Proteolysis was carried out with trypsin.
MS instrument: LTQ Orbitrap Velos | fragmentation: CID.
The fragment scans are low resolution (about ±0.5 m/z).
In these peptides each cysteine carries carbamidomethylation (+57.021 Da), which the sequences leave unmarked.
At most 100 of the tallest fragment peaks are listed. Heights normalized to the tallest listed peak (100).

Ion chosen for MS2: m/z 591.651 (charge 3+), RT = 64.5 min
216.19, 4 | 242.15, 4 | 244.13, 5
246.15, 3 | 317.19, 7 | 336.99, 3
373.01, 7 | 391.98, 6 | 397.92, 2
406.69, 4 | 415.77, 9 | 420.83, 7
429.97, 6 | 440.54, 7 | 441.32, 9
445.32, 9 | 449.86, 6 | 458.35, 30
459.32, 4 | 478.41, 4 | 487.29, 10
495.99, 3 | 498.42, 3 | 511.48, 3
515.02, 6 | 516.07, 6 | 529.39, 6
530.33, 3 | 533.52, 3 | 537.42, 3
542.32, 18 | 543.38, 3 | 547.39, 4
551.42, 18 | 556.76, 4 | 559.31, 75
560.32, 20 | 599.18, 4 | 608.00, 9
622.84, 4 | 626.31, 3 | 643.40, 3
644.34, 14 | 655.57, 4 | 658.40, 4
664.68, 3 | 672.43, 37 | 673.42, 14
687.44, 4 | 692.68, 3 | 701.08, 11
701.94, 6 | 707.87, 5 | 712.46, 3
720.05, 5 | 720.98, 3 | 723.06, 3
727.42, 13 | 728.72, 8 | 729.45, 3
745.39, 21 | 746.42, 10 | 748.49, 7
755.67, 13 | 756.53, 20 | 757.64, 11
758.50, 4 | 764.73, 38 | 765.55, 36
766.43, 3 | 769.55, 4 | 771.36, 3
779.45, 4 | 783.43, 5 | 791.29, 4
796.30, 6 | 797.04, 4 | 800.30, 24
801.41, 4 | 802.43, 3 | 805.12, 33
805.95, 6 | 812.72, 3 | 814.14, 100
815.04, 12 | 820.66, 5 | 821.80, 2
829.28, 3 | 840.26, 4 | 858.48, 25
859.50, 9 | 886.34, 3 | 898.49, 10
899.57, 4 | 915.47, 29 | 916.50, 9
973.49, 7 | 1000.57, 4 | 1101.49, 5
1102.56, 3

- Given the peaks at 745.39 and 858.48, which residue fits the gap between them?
  The match is leucine or isoleucine (L/I): gap 113.09, residue mass 113.08.

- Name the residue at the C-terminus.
  Residue: lysine (K).

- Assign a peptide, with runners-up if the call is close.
  1. SKLEADTIDQLNQAVK (almost certain, 99%)

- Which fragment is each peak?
  216.19: b2, 246.15: y2, 317.19: y3, 441.32: b4-NH3, 445.32: y4, 458.35: y8 2+ or b4, 487.29: b9 2+, 529.39: b5, 542.32: y5-NH3 or b10-H2O 2+, 551.42: b10 2+, 559.31: y5, 560.32: y5 isotope, 608.00: b11 2+, 622.84: y11 2+, 626.31: b6-H2O, 644.34: b6, 658.40: y12 2+, 672.43: y6, 673.42: y6 isotope, 727.42: b7-H2O, 728.72: b13 2+, 745.39: b7, 746.42: b7 isotope, 764.73: b14 2+, 779.45: y14 2+, 783.43: y7-NH3, 805.12: b15-H2O 2+, 814.14: b15 2+, 858.48: b8, 859.50: b8 isotope, 898.49: y8-NH3, 899.57: y8-NH3 isotope, 915.47: y8, 916.50: y8 isotope, 973.49: b9, 1101.49: b10, 1102.56: b10 isotope

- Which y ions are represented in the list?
  y2, y3, y4, y5, y6, y8, y11, y12 and y14.

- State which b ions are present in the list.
  b2, b5, b6, b7, b8, b9, b10, b11, b13, b14 and b15.